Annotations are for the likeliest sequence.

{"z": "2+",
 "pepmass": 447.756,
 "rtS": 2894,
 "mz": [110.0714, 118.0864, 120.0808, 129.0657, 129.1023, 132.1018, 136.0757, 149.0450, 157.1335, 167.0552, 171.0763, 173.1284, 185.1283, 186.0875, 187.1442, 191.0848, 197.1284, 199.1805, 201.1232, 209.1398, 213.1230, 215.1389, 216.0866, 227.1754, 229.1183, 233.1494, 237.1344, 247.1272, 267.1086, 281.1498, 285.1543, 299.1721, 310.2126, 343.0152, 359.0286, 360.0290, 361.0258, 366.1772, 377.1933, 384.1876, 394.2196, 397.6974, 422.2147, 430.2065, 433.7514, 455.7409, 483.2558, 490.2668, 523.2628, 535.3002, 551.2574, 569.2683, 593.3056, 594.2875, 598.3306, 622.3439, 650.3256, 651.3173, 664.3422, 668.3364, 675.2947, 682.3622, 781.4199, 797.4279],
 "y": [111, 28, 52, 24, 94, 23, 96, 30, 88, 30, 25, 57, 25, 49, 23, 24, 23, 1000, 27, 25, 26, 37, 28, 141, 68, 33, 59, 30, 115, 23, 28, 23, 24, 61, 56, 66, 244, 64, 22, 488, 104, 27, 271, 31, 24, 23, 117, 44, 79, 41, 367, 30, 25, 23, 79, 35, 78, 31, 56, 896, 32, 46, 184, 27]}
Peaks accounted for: {"y1": 118.09, "y2": 247.13, "y3": 384.19, "y4": 483.26, "y6": 668.34, "y7": 781.42, "b2": 227.18, "y2-H2O": 229.12, "y3-H2O": 366.18, "y5-H2O": 593.31, "y5-NH3": 594.29, "y6-H2O": 650.33, "a2": 199.18, "int(GQ)": 186.09, "int(VH-CO)": 209.14, "int(VH)": 237.13, "int(HE)": 267.11, "int(GQV)": 285.15, "int(IGQ)": 299.17, "int(GQVH)": 422.21, "imm(H)": 110.07}
Putative peptide: LIGQVHEV
ID confidence: secure, 99%
Next best: none close
Elemental formula: C40H67N11O12
Calculated mass: 893.4971 Da
Matched intensity: 62%
Cleavages seen: 6 of 7
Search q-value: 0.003
Taxon: Homo sapiens
Residues whose order the peaks leave open: G3-Q4

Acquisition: In terms of species, the sample is from Homo sapiens. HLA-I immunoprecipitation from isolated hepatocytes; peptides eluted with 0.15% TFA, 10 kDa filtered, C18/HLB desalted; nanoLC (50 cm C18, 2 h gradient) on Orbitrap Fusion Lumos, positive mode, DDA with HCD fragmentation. Conditions of this sample: extract: HLA-I bound peptides (immunoprecipitation). The analysis was done without digesting the sample with a protease. Acquisition details: instrument Orbitrap Fusion Lumos, fragmentation HCD.